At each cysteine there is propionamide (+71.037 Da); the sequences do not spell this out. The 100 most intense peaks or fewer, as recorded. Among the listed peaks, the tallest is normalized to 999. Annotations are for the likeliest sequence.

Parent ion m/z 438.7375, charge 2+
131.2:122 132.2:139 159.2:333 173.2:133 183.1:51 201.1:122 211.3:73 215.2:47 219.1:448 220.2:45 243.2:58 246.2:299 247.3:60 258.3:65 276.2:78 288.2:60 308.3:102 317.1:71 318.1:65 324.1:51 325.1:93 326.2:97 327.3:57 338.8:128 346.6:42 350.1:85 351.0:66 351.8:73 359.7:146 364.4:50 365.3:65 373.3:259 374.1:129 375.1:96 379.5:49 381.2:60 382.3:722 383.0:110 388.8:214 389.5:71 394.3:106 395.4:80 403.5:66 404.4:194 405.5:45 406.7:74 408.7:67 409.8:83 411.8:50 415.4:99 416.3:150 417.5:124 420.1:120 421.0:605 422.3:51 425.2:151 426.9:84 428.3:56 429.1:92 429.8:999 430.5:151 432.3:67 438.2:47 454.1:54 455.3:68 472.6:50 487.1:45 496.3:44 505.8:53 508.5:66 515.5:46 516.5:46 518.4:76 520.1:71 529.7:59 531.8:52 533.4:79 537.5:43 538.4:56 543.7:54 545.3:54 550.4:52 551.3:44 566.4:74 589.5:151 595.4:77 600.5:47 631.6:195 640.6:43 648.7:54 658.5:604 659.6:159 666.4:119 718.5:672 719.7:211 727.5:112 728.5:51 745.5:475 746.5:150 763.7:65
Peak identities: 132.2 is y1 +L; 219.1 is y2 +S; 589.5 is y5 +KEI; 718.5 is y6 +E; 159.2 is b2 +SA; 288.2 is b3 +E; 416.3 is b4 +K; 545.3 is b5 +E; 658.5 is b6 +I; 745.5 is b7 +S; 727.5 is b7-H2O; 131.2 is a2; 429.8 is parent-H2O++; 659.6 is b6 13C; 719.7 is y6 13C; 746.5 is b7 13C
Proposed sequence: SAEKEISL (secure, 99%)
Chemical formula: C37H65N9O15; Calculated mass: 875.4600 Da; Mass error: +0.5 ppm; Share of listed intensity explained: 37%; Backbone bonds with an ion: 6 of 7; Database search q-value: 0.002; Observed mass: 875.460 Da; Order taken from the database: S1-A2

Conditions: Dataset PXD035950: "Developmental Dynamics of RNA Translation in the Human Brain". organism=Homo sapiens. Recorded for this sample: material: neurons. Digestion was done with trypsin. These are CID spectra acquired on LTQ Orbitrap Velos. Low-resolution MS/MS; allow 0.5 m/z on fragment masses.